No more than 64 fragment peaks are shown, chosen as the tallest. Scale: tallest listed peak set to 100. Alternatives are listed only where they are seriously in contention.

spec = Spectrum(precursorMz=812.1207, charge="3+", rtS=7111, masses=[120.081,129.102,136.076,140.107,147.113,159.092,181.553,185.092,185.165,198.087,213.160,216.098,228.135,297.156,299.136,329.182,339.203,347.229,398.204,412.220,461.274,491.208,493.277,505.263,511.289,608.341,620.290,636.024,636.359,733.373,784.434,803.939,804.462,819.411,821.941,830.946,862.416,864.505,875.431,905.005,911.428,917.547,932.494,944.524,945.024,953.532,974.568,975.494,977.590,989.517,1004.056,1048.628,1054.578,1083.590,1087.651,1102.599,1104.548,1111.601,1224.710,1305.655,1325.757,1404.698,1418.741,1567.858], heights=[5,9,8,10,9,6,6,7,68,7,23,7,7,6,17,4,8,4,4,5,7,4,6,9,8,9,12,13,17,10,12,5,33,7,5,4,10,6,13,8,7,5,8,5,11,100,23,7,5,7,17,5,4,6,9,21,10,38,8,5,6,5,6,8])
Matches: {"LVGGTTPGK(prop)GGQTHLGLPVFNTVK": "90%"}
Monoisotopic mass: 2433.3380 Da
Share of listed intensity explained: 63%
Species: Homo sapiens
Precursor neutral mass: 2433.340 Da
Peaks accounted for: imm. F (120.081); y1-H2O (129.102); y1 (147.113); a2 (185.165); internal-NT-H2O (198.087); b2 (213.160); internal-NT (216.098); internal-PGK(prop) (339.203); y3 (347.229); y4 (461.274); b6-H2O (511.289); y5 (608.341); y15^2 (784.434); y7 (804.462); y17^2 (905.005); y8 (917.547); y18-H2O^2 (944.524); y18-NH3^2 (945.024); y18^2 (953.532); y9 (974.568); y19^2 (1004.056); y20^2 (1054.578); y10 (1087.651); y22-H2O^2 (1102.599); y22^2 (1111.601); y11 (1224.710); y12 (1325.757); y15 (1567.858)

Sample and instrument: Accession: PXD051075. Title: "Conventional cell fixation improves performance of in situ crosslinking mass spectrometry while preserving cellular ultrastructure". Organisms in this study: Escherichia coli and Homo sapiens. Sample conditions: strain: A549; material: cells; treatment: no fixation; dose: 1 mM labeling reagent; time: 30 min labeling; medium: Ham's F-12K with 10% FBS. Proteolysis was carried out with trypsin. The mass spectrometer used was Orbitrap Eclipse, with HCD as the fragmentation method.